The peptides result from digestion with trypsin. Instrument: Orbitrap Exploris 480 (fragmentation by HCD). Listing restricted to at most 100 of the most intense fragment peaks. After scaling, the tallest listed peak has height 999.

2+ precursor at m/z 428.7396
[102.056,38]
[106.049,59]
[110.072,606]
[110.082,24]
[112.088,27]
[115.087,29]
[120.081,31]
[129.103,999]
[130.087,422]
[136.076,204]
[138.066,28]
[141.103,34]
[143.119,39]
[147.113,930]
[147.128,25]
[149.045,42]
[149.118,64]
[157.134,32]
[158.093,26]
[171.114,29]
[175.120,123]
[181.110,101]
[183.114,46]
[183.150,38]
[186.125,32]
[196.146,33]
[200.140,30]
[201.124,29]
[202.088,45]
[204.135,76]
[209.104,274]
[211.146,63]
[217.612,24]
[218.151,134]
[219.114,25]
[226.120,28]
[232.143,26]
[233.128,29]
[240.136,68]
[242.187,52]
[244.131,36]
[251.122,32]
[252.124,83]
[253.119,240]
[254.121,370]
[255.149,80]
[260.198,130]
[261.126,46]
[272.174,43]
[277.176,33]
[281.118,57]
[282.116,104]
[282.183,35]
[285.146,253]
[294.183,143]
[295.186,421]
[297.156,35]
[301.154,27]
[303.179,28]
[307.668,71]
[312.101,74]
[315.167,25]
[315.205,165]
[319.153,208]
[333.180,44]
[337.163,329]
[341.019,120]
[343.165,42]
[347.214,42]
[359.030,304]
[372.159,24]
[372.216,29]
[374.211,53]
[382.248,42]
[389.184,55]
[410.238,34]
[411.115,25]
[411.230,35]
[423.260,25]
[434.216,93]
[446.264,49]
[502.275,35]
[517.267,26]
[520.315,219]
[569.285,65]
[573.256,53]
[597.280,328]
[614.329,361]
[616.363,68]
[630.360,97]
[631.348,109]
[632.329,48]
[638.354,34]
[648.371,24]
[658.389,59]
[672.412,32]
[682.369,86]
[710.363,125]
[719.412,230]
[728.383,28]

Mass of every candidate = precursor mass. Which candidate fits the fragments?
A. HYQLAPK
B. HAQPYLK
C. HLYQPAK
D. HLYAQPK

B = HAQPYLK. Matched b and y ions by option: 4 for A, 12 for B, 5 for C and 3 for D.

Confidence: 99%
Peak assignments: 110.07 is Imm-H, 129.10 is y1-H2O, 130.09 is y1-NH3, 136.08 is Imm-Y, 147.11 is y1, 181.11 is a2, 209.10 is b2, 217.61 is b4 2+, 242.19 is y2-H2O, 260.20 is y2, 297.16 is internal-AQP, 319.15 is b3-H2O, 337.16 is b3, 374.21 is internal-PYL, 389.18 is internal-QPY, 423.26 is y3, 434.22 is b4, 520.32 is y4, 569.29 is a5, 597.28 is b5, 631.35 is y5-NH3, 648.37 is y5, 682.37 is a6, 710.36 is b6, 719.41 is y6